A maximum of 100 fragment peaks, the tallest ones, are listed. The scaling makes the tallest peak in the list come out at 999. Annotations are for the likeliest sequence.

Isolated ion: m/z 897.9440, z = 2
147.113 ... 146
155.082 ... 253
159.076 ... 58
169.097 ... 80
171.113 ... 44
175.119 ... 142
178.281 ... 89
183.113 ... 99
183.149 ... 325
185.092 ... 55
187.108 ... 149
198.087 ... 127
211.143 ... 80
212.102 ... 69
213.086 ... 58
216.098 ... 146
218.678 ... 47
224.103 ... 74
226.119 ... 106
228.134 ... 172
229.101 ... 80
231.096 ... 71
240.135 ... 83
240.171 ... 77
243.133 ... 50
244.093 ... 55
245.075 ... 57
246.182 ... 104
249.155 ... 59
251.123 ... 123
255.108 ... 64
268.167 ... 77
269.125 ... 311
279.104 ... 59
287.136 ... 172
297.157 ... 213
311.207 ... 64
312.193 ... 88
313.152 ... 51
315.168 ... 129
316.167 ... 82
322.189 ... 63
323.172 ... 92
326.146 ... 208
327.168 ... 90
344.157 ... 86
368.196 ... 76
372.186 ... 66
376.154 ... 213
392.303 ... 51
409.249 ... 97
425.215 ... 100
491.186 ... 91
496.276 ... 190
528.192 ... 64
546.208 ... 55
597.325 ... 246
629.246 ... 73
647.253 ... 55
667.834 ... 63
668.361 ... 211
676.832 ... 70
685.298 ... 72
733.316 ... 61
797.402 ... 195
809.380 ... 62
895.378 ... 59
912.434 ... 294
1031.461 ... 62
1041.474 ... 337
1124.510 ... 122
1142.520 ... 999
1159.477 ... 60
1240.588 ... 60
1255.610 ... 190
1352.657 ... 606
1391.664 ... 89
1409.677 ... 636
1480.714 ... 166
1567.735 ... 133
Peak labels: y1 +K at 147.113, y2 +V at 246.182, y4 +SY at 496.276, y5 +T at 597.325, y6 +A at 668.361, y7 +E at 797.402, y8 +D at 912.434, y10 +SE[+14.0157] at 1142.520, y11 +I at 1255.610, y12 +P at 1352.657, y12^2+ at 676.832, y13 +G at 1409.677, y14 +A at 1480.714, y15 +S at 1567.735, b3 +GAV at 228.134, b4 +S at 315.168, y10-H2O at 1124.510, y13-H2O at 1391.664, b4-H2O at 297.157, b5-H2O at 368.196, b6-H2O at 425.215, internal GP at 155.082, internal SA at 159.076, internal VS-H2O at 169.097, internal AV at 171.113, internal PI-CO at 183.149, internal VS at 187.108, internal SAG-H2O at 198.087, internal PI at 211.143, internal SE[+14.0157]-H2O at 213.086, internal SAG at 216.098, internal AGP at 226.119, internal SE[+14.0157] at 231.096, internal DE at 245.075, internal GPI at 268.167, internal SAGP at 313.152
Candidates, best first:
1) GAVSAGPISE[+14.0157]DEATSYVK - 0.55

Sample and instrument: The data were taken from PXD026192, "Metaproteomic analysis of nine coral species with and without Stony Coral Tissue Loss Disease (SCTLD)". Sample conditions: organism: Pseudodiploria clivosa; material: coral nubbin (tissue with skeleton). Proteins were proteolysed with trypsin. The experiment used Orbitrap Fusion Lumos as its mass spectrometer.